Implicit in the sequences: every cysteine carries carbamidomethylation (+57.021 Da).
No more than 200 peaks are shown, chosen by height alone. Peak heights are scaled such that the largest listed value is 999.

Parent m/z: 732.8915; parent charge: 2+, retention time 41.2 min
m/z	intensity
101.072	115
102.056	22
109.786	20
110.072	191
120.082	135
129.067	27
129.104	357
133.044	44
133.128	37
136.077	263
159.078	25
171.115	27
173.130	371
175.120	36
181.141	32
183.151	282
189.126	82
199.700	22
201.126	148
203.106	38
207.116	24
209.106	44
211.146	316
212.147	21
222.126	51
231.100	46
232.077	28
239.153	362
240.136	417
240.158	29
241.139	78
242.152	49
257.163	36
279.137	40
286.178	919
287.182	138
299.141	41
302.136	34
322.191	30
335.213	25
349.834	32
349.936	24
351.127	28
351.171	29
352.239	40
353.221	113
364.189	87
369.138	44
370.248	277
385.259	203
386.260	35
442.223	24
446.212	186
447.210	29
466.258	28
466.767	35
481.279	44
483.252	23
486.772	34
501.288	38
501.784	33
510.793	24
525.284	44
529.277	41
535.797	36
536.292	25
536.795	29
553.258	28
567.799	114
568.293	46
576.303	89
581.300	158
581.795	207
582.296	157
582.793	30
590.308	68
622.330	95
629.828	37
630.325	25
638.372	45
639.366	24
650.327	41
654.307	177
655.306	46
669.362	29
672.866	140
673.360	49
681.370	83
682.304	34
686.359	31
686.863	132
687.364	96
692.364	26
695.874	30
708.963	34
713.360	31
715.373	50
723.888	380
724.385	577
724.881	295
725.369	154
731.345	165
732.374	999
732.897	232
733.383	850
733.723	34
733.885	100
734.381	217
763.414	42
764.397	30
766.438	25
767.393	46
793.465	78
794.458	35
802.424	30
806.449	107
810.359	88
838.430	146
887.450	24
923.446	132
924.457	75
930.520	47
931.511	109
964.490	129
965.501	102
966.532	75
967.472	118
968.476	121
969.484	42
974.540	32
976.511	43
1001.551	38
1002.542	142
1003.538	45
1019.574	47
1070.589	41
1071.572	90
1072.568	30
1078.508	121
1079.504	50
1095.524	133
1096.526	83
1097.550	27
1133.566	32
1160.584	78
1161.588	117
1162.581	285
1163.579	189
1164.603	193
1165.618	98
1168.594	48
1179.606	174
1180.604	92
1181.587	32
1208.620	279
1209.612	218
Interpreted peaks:
189.13: y2
286.18: y3
446.21: y4
654.31: y6
767.39: y7
838.43: y8
967.47: y9
1095.52: y10
1208.62: y11
257.16: b2
370.25: b3
1019.57: b9
1179.61: b10
590.31: b10(2+)
171.12: y2-H2O
1078.51: y10-NH3
239.15: b2-H2O
240.14: b2-NH3
352.24: b3-H2O
353.22: b3-NH3
481.28: b4-NH3
681.37: b6-NH3
793.47: b7-H2O
930.52: b8-H2O
931.51: b8-NH3
466.26: b8-NH3(2+)
1001.55: b9-H2O
1002.54: b9-NH3
501.29: b9-H2O(2+)
1161.59: b10-H2O
1162.58: b10-NH3
581.30: b10-H2O(2+)
581.80: b10-NH3(2+)
629.83: b11-H2O(2+)
686.86: b12-NH3(2+)
101.07: a1
723.89: prec-H2O(2+)
724.39: prec-NH3(2+)
183.15: int. PL-CO
209.11: int. HA
211.15: int. PL
232.08: int. AC
242.15: int. IQ
322.19: int. ALH
369.14: int. HAC
102.06: imm. E
110.07: imm. H
133.04: imm. C(cam)
212.15: int. PL 13C
240.16: b2-H2O 13C
241.14: b2-NH3 13C
287.18: y3 13C
582.30: b10-NH3(2+) 13C
582.79: b10-NH3(2+) 13C2
630.33: b11-H2O(2+) 13C
655.31: y6 13C
687.36: b12-NH3(2+) 13C
724.88: prec-NH3(2+) 13C
968.48: y9 13C
969.48: y9 13C2
1003.54: b9-NH3 13C
1079.50: y10-NH3 13C
1096.53: y10 13C
1163.58: b10-NH3 13C
1180.60: b10 13C
Potential peptides:
1) QKIQEALHACPLG 99%
Formula: C63H105N19O19S; Calculated monoisotopic mass: 1463.7555 Da; Error: +8.8 ppm; Bond coverage: 9 of 12; Protein: Ras association domain-containing protein 1 (RASSF1, Q9NS23); Species: Homo sapiens; Neutral mass: 1463.768 Da

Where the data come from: The material is from Homo sapiens. Conditions of this sample: extract: whole proteome; method: triplex SILAC (light/medium/heavy), basic reversed-phase fractionation, Q Exactive; silac mix: light lenalidomide 1 uM, medium lenalidomide 10 uM, heavy DMSO; fraction: 02. Ions fragmented via HCD.